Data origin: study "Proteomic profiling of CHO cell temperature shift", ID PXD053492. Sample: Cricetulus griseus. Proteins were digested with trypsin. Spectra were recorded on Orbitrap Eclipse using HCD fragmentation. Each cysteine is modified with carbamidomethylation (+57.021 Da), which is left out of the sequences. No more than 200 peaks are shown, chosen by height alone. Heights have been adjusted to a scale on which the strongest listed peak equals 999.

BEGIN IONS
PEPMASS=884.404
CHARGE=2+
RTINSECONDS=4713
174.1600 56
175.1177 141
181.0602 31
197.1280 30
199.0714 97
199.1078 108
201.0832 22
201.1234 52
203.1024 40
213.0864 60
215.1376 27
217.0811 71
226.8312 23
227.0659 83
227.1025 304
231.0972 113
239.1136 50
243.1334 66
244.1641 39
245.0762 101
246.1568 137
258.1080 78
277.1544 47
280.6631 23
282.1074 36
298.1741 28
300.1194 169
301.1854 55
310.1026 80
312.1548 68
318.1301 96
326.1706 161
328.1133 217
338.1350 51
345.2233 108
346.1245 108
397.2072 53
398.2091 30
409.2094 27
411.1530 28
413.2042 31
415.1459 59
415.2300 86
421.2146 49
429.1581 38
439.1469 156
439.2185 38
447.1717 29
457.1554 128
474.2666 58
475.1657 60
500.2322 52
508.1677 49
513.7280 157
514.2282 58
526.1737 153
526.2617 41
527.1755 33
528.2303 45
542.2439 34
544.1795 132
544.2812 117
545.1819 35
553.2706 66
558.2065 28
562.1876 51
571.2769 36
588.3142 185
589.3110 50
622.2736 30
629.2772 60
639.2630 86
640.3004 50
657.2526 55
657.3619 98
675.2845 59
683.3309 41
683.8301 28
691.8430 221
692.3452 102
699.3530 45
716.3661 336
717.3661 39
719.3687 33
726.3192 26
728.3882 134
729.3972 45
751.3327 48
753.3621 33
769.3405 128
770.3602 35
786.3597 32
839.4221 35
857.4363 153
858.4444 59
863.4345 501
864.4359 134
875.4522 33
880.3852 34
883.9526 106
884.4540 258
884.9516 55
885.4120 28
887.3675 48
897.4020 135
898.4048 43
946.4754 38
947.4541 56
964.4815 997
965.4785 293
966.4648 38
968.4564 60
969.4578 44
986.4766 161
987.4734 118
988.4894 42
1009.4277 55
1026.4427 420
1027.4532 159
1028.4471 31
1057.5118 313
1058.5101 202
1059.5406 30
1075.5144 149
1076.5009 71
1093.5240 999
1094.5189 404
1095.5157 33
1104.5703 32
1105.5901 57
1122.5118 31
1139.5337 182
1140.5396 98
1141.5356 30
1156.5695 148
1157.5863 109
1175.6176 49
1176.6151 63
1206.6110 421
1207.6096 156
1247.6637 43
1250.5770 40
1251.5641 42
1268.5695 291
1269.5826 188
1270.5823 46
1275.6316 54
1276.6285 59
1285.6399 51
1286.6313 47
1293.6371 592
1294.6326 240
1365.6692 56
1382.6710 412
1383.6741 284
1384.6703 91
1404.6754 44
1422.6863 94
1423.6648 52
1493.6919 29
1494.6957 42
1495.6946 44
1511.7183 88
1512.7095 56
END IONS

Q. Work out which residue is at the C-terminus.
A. R = arginine.

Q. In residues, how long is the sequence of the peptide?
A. Residue count: 15.

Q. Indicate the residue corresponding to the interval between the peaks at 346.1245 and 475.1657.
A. The step is 129.0412; glutamate (E) has residue mass 129.0426 and matches it.

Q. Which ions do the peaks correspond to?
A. 175.1177 = y1 | 246.1568 = y2 | 345.2233 = y3 | 474.2666 = y4 | 588.3142 = y5 | 716.3661 = y6 | 863.4345 = y7 | 964.4815 = y8 | 1093.5240 = y9 | 1206.6110 = y10 | 1293.6371 = y11 | 1422.6863 = y12 | 245.0762 = b2 | 346.1245 = b3 | 475.1657 = b4 | 675.2845 = b6 | 571.2769 = y5-17 | 946.4754 = y8-18 | 947.4541 = y8-17 | 1075.5144 = y9-18 | 1076.5009 = y9-17 | 1275.6316 = y11-18 | 1276.6285 = y11-17 | 1404.6754 = y12-18 | 753.3621 = y13-18(2+) | 227.0659 = b2-18 | 328.1133 = b3-18 | 457.1554 = b4-18 | 544.1795 = b5-18 | 887.3675 = b8-18 | 217.0811 = a2 | 318.1301 = a3 | 447.1717 = a4 | 201.1234 = internal SL | 203.1024 = internal TE-28 | 213.0864 = internal TE-18 | 215.1376 = internal LE-28 | 231.0972 = internal TE | 243.1334 = internal LE | 545.1819 = b5-18 isotope | 717.3661 = y6 isotope | 864.4359 = y7 isotope | 965.4785 = y8 isotope | 1094.5189 = y9 isotope | 1095.5157 = y9 2nd isotope | 1207.6096 = y10 isotope | 1294.6326 = y11 isotope

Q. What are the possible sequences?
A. EDTESLETFQNEVAR
Match probability: 0.99
Another precursor seems to contribute: THTVNSEQEIEPEVAEEALENGPK [z=3] - 239.1136 = b2 | 244.1641 = y2 | 301.1854 = y3 | 415.2300 = y4 | 553.2706 = b5 | 640.3004 = b6 | 728.3882 = y7 | 769.3405 = b7 | 857.4363 = y8 | 897.4020 = b8 | 986.4766 = y9 | 1026.4427 = b9 | 1057.5118 = y10 | 1139.5337 = b10 | 1268.5695 = b11 | 1382.6710 = y13 | 1511.7183 = y14